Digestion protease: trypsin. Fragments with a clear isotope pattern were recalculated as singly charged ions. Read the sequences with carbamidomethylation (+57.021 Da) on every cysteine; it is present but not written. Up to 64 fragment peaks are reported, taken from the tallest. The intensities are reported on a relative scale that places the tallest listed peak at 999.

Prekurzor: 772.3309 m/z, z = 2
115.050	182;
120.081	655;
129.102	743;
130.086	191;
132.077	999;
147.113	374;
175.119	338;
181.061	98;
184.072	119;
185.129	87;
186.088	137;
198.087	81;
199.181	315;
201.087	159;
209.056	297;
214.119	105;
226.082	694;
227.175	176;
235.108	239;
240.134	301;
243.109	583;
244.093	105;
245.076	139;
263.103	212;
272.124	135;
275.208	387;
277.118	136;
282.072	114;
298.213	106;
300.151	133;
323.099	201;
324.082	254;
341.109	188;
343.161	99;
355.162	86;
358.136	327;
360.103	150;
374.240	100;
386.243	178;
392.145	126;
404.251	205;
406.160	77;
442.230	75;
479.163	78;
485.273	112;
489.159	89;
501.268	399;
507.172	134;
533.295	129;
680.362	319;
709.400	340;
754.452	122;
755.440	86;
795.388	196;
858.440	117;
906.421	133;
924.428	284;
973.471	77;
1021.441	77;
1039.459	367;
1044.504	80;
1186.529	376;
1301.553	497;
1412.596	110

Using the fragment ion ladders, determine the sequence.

The 2+ precursor at m/z 772.3309 corresponds to a neutral mass of 1542.647 Da.

With water plus a proton (19.018) as the starting point, the y ladder from the C-terminus reads:
y1 147.113: +128.095 = K
y2 275.208: +128.095 = K
y3 404.251: +129.043 = E
y4 533.295: +129.044 = E
y5 680.362: +147.067 = F
y6 795.388: +115.026 = D
y7 924.428: +129.040 = E
y8 1039.459: +115.031 = D
y9 1186.529: +147.070 = F
y10 1301.553: +115.024 = D
From: last y ion; to: whole peptide (MH+); difference: 242.10 = a gap (could be N + Q, in either order)

b series, reading in from the N-terminus, initial value a proton (1.007):
b2 243.109: +242.102 = a gap (could be N + Q, in either order)
b3 358.136: +115.027 = D

Together the steps give <gap 242.102>DFDEDFEEKK, with each open stretch written as its mass.

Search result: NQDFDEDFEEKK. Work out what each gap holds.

NQ accounts for the 242.102 gap (calc. 242.102).
Calculated mass 1542.647 Da; observed 1542.647 Da.

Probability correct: 0.99
Fragment assignments:
147.113 → y1
275.208 → y2
404.251 → y3
533.295 → y4
680.362 → y5
795.388 → y6
924.428 → y7
1039.459 → y8
1186.529 → y9
1301.553 → y10
243.109 → b2
358.136 → b3
129.102 → y1-H2O
130.086 → y1-NH3
386.243 → y3-H2O
906.421 → y7-H2O
1021.441 → y8-H2O
1412.596 → y11-NH3
226.082 → b2-NH3
341.109 → b3-NH3
235.108 → int DF-CO
244.093 → int QD
245.076 → int DE
263.103 → int DF
277.118 → int FE
360.103 → int DED
392.145 → int FDE
406.160 → int FEE
507.172 → int DFDE
120.081 → immonium F